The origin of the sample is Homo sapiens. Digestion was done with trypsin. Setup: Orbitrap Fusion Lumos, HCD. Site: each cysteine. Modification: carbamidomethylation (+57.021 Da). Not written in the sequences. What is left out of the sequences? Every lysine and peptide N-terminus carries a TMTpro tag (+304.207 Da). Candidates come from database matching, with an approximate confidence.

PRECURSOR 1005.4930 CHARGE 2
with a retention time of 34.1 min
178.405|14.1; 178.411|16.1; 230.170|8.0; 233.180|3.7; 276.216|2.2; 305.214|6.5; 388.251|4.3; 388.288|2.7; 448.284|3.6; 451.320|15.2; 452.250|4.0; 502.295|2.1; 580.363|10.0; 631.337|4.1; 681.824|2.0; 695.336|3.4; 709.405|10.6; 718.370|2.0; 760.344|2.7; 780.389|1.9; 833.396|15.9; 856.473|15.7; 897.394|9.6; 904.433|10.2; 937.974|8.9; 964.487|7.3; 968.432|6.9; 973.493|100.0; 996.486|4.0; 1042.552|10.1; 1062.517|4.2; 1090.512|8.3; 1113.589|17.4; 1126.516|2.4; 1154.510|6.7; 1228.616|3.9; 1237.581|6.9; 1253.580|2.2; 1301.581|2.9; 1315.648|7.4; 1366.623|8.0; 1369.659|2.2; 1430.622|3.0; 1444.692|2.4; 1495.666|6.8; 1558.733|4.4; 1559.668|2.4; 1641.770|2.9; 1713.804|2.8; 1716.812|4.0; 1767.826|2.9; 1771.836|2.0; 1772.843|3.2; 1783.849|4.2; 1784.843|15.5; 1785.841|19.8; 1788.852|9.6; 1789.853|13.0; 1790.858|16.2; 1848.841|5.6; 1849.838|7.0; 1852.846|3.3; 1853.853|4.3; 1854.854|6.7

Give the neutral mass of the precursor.
Multiplying (m/z − 1.00728) by 2 gives a neutral mass of 2008.971 Da.

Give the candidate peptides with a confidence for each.
1) M(+15.99)NESDAWFEEK (confidence 99%)

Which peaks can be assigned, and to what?
| m/z | ion |
|---|---|
| 973.493 | precursor-CH4SO²⁺ |
| 1113.589 | y(6) |
| 833.396 | b(5)-CH4SO |
| 856.473 | y(4) |
| 451.320 | y(1) |
| 709.405 | y(3) |
| 904.433 | b(6)-CH4SO |
| 1042.552 | y(5) |
| 580.363 | y(2) |
| 897.394 | b(5) |
| 1090.512 | b(7)-CH4SO |
| 1366.623 | b(9)-CH4SO |
| 1315.648 | y(8) |
| 968.432 | b(6) |
| 1237.581 | b(8)-CH4SO |
| 1495.666 | b(10)-CH4SO |
| 1154.510 | b(7) |
| 305.214 | intact tag |
| 1558.733 | y(10) |
| 631.337 | b(3)-CH4SO |
| 452.250 | b(1) |
| 996.486 | precursor-H2O²⁺ |
| 1228.616 | y(7) |
| 695.336 | b(3) |
| 1430.622 | b(9) |
| 1301.581 | b(8) |
| 1126.516 | a(7) |
| 1444.692 | y(9) |
| 1559.668 | b(10) |
| 502.295 | b(2)-CH4SO |
| 718.370 | b(4)-CH4SO |

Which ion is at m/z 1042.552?
Identity of m/z 1042.552: y(5) - the last 5 residues (WFEEK), charge 1+.

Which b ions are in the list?
b1, b3, b5, b6, b7, b8, b9 and b10.

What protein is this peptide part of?
Sorting nexin-2 (SNX2, O60749), residues 299 to 309.